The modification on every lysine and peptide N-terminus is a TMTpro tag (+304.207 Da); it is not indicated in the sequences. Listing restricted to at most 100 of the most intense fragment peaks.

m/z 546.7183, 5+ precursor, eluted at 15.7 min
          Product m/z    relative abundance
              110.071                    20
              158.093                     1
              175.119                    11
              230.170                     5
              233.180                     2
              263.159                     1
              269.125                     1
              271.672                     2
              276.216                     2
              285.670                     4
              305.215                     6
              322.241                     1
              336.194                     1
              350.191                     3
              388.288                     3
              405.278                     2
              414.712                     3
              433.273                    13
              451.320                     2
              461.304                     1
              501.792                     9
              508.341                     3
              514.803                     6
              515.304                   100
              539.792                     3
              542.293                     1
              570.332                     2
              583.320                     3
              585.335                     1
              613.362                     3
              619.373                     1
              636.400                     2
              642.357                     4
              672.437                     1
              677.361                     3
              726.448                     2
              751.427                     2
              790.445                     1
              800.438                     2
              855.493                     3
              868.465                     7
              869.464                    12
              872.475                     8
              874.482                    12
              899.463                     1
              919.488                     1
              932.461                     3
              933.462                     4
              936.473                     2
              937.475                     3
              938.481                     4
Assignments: 451.320 = y1 +K; 508.341 = y2 +G; 636.400 = y3 +Q; 751.427 = y4 +D; 433.273 = b1 +Q; 570.332 = b2 +H; 285.670 = b2^2; 350.191 = b3^2 +E; 414.712 = b4^2 +E; 899.463 = b5 +A; 619.373 = y3-NH3; 405.278 = a1; 110.071 = H immonium; 305.215 = cleaved tag
Peptide: QHEEANKTKDQGK 0.99
Elemental formula: C93[13C]28H201N25[15N]8O36; Error: -2.3 ppm; Share of listed intensity explained: 22%; Backbone bonds with an ion: 9 of 12; Protein: PC4 and SFRS1-interacting protein (PSIP1, O75475); Protein positions: 449-461; Species: Homo sapiens; Order not shown by the fragments: N6-K9

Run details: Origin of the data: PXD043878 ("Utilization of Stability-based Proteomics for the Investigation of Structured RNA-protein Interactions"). Organism(s): Homo sapiens. Digested with trypsin. Instrument and fragmentation method: Orbitrap Exploris 480, HCD.